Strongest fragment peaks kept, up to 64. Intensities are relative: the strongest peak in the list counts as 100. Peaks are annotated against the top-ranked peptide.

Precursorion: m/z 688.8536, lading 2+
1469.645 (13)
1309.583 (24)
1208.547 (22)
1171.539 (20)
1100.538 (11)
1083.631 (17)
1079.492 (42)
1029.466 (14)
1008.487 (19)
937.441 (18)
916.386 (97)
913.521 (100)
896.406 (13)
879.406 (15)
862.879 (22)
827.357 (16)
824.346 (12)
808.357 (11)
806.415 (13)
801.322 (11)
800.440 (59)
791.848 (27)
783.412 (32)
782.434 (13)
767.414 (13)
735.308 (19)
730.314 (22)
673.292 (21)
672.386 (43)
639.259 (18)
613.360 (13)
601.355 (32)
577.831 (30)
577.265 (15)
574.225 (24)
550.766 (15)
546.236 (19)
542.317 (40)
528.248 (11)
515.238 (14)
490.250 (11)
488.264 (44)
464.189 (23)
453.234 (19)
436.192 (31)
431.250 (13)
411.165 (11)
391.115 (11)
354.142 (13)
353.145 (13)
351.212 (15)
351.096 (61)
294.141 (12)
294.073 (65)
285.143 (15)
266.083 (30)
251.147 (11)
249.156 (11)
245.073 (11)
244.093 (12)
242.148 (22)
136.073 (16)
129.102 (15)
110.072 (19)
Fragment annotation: 110.07 -> Imm-H, 129.10 -> y1-H2O, 242.15 -> internal IQ, 266.08 -> a3, 294.07 -> b3, 351.10 -> b4, 464.19 -> b5, 488.26 -> y4, 542.32 -> y10 2+, 577.27 -> b6, 577.83 -> y11 2+, 601.36 -> y5, 613.36 -> y12 2+, 672.39 -> y6, 783.41 -> y7-NH3, 800.44 -> y7, 913.52 -> y8, 1083.63 -> y10
Suggested sequence: C[+47.9847]AAGIIQAIGHFK
Confidence: 0.90
Other candidates: none close
Mods: trioxidation on C1
Precursor mass error: +0.6 ppm
Matched intensity: 44%
Cleavages seen: 9 of 12
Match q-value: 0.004
Order not fixed by the main ion series: G10-K13

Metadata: Sample conditions: organism: Hordeum vulgare; strain: Golden Promise; material: embryo; extract: phosphopeptide enrichment (HAMMOC, titania). Proteolysis was carried out with trypsin. Instrument used: TripleTOF 5600.